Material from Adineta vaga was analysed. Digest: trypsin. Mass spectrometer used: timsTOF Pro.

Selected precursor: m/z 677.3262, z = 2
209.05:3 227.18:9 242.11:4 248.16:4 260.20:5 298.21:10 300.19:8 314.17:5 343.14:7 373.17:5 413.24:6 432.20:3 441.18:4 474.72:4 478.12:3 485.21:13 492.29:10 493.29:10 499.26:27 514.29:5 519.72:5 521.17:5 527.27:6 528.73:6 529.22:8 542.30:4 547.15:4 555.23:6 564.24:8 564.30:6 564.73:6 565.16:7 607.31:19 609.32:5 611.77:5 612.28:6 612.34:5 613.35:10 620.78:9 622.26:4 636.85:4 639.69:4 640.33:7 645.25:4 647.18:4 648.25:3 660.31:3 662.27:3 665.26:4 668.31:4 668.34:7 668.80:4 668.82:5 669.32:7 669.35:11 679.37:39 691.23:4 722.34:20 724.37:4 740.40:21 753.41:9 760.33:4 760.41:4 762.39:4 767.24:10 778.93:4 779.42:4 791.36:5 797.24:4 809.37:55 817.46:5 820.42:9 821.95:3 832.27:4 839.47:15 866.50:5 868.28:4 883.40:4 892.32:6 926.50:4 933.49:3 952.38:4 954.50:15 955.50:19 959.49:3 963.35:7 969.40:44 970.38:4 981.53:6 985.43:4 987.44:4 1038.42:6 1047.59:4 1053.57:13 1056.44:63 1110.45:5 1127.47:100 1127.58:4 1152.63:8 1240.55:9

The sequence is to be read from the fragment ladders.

Converting the precursor at m/z 677.3262 (2+) to neutral mass gives 1352.638 Da.

y series from the C-terminal end, starting value H2O + H+ (19.018):
y2 260.20: +241.18 = a mass that would fit K + L/I
y4 492.29: +232.09 = a mass that would fit M + T
y5 607.31: +115.02 = D
y6 722.34: +115.03 = D
y7 809.37: +87.03 = S
y8 969.40: +160.03 = C(+57.02)
y9 1056.44: +87.04 = S
y10 1127.47: +71.03 = A
y11 1240.55: +113.08 = L/I
Remainder from the last y ion to MH+: 113.10 = L/I

b series, N-terminal end first, starting from the mass of a proton (1.007):
b2 227.18: +226.17 = tentatively L/I + L/I
b3 298.21: +71.03 = A

So far the sequence reads LLASC[+57.0215]SDD{232.09}{241.18}, with masses in place of the unread parts. Any L could be I.

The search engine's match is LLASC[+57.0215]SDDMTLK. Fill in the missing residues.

232.09: MT, 232.088 by calculation
241.18: LK, 241.179 by calculation
Total: 1352.632 Da calculated, 1352.638 Da from the precursor.

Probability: 99%
Peak assignments: y2 at 260.20, y4 at 492.29, y5 at 607.31, y6 at 722.34, y7 at 809.37, y8 at 969.40, y8++ at 485.21, y9 at 1056.44, y9++ at 528.73, y10 at 1127.47, y10++ at 564.24, y11 at 1240.55, y11++ at 620.78, b2 at 227.18, b3 at 298.21, y7-H2O at 791.36, y8-NH3 at 952.38, y9-H2O at 1038.42, y9-H2O++ at 519.72, y10-NH3 at 1110.45, y10-H2O++ at 555.23, y11-H2O++ at 611.77, b5-H2O at 527.27, precursor-H2O++ at 668.31, precursor-NH3++ at 668.80, precursor-H2O++ isotope at 668.82, precursor-H2O++ 2nd isotope at 669.32